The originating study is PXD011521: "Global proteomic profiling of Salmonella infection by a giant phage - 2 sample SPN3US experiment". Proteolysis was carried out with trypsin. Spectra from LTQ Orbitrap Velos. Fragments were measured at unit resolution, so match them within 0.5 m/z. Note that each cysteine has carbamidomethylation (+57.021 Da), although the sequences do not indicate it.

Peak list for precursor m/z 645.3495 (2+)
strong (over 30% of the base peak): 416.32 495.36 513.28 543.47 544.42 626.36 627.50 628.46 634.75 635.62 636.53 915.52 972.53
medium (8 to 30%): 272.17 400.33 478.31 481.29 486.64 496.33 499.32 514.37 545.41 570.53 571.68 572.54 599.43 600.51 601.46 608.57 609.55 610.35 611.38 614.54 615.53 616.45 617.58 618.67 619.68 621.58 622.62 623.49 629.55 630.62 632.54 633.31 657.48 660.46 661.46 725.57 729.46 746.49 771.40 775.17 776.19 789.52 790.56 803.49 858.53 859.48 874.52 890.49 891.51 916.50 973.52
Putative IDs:
1. FGIGGSNLQGALR, secure, 99%
Modifications: none; Explained intensity: 27%; Bond coverage: 8 of 12; Measured neutral mass: 1288.684 Da; Residues whose order the peaks leave open: F1-G2, G10-R13
Peaks accounted for:
y10	972.53
y5	544.42
y11++	543.47
y4	416.32
y9	915.52
y10 isotope	973.52
y8	858.53
y7	771.40
b7	633.31
y6	657.48
y5 isotope	545.41
y9 isotope	916.50
b9	874.52
y8 isotope	859.48
b8	746.49